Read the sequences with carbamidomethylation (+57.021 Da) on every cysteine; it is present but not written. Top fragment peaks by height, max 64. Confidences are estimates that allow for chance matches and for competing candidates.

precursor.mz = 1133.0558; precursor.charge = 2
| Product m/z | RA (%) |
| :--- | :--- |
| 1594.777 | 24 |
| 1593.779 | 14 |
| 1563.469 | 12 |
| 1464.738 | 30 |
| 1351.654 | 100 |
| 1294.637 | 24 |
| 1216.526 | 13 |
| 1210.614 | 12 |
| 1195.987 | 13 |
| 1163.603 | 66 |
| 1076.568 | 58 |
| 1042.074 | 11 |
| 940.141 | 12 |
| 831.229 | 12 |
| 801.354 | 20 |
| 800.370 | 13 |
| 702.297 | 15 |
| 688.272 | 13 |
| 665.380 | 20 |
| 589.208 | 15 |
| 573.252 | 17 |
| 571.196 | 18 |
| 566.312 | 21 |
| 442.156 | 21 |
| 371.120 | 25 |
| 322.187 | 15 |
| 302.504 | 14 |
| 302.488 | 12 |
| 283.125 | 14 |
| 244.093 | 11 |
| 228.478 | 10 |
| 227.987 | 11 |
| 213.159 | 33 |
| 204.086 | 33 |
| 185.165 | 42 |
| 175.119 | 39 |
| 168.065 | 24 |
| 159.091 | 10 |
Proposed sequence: IVEGSDAEIGMSPWQVMLFR, probability 99%
Modified residues: none
Chemical formula: C101H157N25O30S2
Matched intensity: 60%
Bonds covered: 11 of 19
Organism: Homo sapiens
Measured neutral mass: 2264.097 Da
Assignments: y11 = 1351.654, y9 = 1163.603, y8 = 1076.568, a2 = 185.165, y1 = 175.119, b2 = 213.159, y12 = 1464.738, y10 = 1294.637, y13 isotope = 1594.777, y4 = 566.312, b8 = 801.354, y5 = 665.380, y2 = 322.187, y13 = 1593.779, immonium W = 159.091

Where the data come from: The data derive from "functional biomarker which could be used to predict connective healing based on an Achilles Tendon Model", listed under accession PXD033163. Biological source: Homo sapiens. Pulverized tendon solubilized in urea/NaCl/ProteaseMAX with bead disruption, reduced, alkylated, trypsin digested overnight, C18 cleanup; C18 EASY-spray nanoLC on Ultimate 3000 with Q Exactive HF, data-dependent HCD; label-free quantification. Conditions of this sample: material: Achilles tendon biopsy; clinical group: acute Achilles tendon rupture; method: C18 nanoLC, Q Exactive HF, data-dependent HCD. Protease used: trypsin. Note that fragmentation was by HCD.